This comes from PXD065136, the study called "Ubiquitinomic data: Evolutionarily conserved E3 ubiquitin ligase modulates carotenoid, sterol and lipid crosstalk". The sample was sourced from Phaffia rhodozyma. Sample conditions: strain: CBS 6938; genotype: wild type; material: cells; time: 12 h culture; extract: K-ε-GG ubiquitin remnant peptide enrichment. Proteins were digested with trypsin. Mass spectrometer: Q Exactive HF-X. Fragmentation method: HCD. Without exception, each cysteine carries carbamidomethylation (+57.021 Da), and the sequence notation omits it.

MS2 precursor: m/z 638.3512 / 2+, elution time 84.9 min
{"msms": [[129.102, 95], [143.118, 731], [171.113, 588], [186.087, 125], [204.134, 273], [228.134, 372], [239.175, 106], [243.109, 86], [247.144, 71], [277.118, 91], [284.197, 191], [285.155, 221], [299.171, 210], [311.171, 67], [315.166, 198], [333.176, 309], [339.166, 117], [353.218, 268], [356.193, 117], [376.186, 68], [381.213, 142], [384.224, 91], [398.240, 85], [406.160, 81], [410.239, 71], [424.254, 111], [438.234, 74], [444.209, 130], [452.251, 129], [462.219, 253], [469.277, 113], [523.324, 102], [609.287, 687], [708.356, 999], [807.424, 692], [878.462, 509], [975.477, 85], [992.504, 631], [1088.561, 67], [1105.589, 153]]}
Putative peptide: GLLNAVVFEEGK, 99%
PTMs: none; Calculated mass: 1274.6871 Da; Error: +0.6 ppm; Backbone bonds with an ion: 9 of 11; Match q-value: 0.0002; Protein: Ornithine aminotransferase (A0A0F7SRA4); Location: 361-372; Species: Phaffia rhodozyma
Fragment annotation: 204.134 [y2], 333.176 [y3], 462.219 [y4], 609.287 [y5], 708.356 [y6], 807.424 [y7], 878.462 [y8], 992.504 [y9], 1105.589 [y10], 171.113 [b2], 284.197 [b3], 398.240 [b4], 469.277 [b5], 129.102 [y1-H2O], 315.166 [y3-H2O], 444.209 [y4-H2O], 975.477 [y9-NH3], 1088.561 [y10-NH3], 381.213 [b4-NH3], 452.251 [b5-NH3], 143.118 [a2], 186.087 [int. NA], 228.134 [int. LN], 247.144 [int. VF], 277.118 [int. FE], 285.155 [int. NAV], 299.171 [int. LNA], 376.186 [int. VFE], 384.224 [int. NAVV], 406.160 [int. FEE]